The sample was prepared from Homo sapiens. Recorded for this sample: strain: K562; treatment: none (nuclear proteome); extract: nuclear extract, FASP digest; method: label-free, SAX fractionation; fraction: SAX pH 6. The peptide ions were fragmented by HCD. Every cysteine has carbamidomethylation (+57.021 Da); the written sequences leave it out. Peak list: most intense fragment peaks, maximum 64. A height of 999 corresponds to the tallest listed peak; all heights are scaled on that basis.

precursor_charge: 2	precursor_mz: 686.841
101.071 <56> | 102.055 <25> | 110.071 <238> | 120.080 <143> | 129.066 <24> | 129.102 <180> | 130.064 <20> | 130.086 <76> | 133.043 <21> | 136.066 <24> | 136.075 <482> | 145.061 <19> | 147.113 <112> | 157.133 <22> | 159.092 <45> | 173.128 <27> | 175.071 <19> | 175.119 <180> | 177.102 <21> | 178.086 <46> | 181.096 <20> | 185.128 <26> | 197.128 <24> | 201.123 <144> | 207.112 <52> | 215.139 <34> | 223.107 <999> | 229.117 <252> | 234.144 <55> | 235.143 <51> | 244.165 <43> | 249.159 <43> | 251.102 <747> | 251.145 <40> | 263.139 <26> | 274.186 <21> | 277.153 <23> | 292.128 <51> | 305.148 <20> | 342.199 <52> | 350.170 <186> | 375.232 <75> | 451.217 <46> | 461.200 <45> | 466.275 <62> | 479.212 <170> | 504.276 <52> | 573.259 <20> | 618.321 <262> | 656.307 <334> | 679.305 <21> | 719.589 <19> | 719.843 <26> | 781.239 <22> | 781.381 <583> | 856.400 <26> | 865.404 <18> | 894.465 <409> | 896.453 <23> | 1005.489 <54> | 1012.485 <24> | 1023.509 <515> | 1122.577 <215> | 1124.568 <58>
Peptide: SYVEIYNETVR 0.99
PTMs: none
Theoretical neutral mass: 1371.6670 Da
Bonds covered: 9 of 10
Protein: Kinesin-like protein KIFC1 (KIFC1, Q9BW19)
Location: 460-470
Annotated peaks:
* 175.119 = y1
* 274.186 = y2
* 375.232 = y3
* 504.276 = y4
* 618.321 = y5
* 781.381 = y6
* 894.465 = y7
* 1023.509 = y8
* 1122.577 = y9
* 251.102 = b2
* 350.170 = b3
* 479.212 = b4
* 1005.489 = y8-H2O
* 461.200 = b4-H2O
* 223.107 = a2
* 451.217 = a4
* 173.128 = internal TV-CO
* 201.123 = internal TV
* 229.117 = internal VE
* 235.143 = internal YV-CO
* 249.159 = internal IY-CO
* 263.139 = internal YV
* 277.153 = internal IY
* 342.199 = internal VEI
* 102.055 = imm(E)
* 136.075 = imm(Y)